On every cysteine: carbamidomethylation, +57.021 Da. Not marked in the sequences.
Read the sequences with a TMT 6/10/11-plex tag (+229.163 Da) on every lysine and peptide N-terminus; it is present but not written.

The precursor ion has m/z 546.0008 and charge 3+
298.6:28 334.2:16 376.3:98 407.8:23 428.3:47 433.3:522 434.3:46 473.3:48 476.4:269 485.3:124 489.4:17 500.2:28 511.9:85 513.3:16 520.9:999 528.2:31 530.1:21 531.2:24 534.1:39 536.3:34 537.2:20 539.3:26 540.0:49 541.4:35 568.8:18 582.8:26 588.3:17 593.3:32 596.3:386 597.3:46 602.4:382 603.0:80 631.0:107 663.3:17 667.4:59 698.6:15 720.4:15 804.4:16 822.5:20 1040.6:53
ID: VVIPPSFAYGK
Reliability: 99%
Alternatives: none in contention
Modifications: only the fixed ones | Calculated mass: 1634.9802 Da | Matched intensity: 86% | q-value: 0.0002 | Protein: Peptidyl-prolyl cis-trans isomerase FKBP7 (FKBP7, Q9Y680) | Observed mass: 1634.981 Da | Residues the ladder does not order: V1-V2, P5-S6
Fragment assignments:
y3²⁺ 298.6
y1 376.3
y5²⁺ 407.8
b2 428.3
y2 433.3
y2 M+1 434.3
b7-H2O²⁺ 476.4
b7²⁺ 485.3
y7²⁺ 500.2
b8-H2O²⁺ 511.9
b8²⁺ 520.9
b3 541.4
b9-H2O²⁺ 593.3
y3 596.3
y3 M+1 597.3
b9²⁺ 602.4
b10²⁺ 631.0
y4 667.4
b6 822.5
b8 1040.6

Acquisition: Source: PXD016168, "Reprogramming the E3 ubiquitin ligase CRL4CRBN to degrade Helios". The sample analysed here came from Homo sapiens. The sample: run type: fraction series; strain: Jurkat; material: cells; health: T-cell acute lymphoblastic leukemia cell line; time: 4 hours; tmt channels: vehicle (DMSO) x3, ALV1 1 µM, ALV2 1 µM; fraction: 4. Protein cleavage by trypsin. Fragmentation by CID; spectra measured on Orbitrap Fusion Lumos. Fragment masses are of low resolution, good to about 0.5 m/z.